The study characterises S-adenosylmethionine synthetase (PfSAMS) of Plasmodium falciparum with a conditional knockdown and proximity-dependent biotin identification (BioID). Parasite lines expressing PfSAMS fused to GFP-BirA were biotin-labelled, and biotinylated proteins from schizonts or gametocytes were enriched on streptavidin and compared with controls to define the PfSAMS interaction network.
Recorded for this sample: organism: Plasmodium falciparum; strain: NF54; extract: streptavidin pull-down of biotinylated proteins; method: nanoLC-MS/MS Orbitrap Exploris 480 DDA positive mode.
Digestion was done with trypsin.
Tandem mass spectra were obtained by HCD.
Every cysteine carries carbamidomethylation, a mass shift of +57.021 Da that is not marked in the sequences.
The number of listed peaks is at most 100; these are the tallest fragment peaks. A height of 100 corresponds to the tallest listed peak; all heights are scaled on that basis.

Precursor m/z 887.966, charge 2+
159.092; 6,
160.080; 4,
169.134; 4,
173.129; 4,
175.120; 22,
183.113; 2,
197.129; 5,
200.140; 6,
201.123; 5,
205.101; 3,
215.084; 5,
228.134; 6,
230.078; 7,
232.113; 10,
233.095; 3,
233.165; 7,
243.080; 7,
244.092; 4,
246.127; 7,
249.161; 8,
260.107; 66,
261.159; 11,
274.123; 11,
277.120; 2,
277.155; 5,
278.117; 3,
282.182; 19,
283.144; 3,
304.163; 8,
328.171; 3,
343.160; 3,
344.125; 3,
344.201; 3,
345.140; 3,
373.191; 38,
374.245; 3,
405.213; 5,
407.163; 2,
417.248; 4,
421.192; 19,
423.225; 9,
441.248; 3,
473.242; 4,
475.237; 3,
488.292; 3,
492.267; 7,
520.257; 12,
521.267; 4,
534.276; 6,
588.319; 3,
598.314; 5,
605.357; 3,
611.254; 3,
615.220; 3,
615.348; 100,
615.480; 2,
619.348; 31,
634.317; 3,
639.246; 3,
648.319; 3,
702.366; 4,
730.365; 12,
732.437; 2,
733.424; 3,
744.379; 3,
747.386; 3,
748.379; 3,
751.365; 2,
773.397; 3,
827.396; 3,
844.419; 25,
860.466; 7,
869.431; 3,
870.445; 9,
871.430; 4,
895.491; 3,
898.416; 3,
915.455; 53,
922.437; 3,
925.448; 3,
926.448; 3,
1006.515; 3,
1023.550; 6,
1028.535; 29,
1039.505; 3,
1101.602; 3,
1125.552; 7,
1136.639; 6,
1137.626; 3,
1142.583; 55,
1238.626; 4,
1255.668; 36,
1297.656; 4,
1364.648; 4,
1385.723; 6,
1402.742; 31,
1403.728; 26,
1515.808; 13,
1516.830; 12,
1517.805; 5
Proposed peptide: VCLFLNLANDPTIER (near certain)
PTMs: only the fixed ones
Elemental formula: C78H127N21O24S
Calculated mass: 1773.9084 Da
Explained intensity: 65%
Bonds covered: 11 of 14
Assigned peaks:
615.348: y5+
260.107: b2+
1142.583: y10+
915.455: y8+
373.191: b3+
1255.668: y11+
1402.742: y12+
1028.535: y9+
844.419: y7+
175.120: y1+
421.192: internal CLF
1515.808: y13+
520.257: b4+
261.159: internal LF
274.123: internal CL
232.113: a2+
304.163: y2+
233.165: internal LF-CO
230.078: internal ND
246.127: internal CL-CO
492.267: a4+
1125.552: y10-NH3+
860.466: b7+
534.276: internal CLFL
200.140: internal LN-CO
1385.723: y12-NH3+
228.134: internal LN
598.314: y5-NH3+
417.248: y3+
374.245: internal LFL
827.396: y7-NH3+
747.386: b6+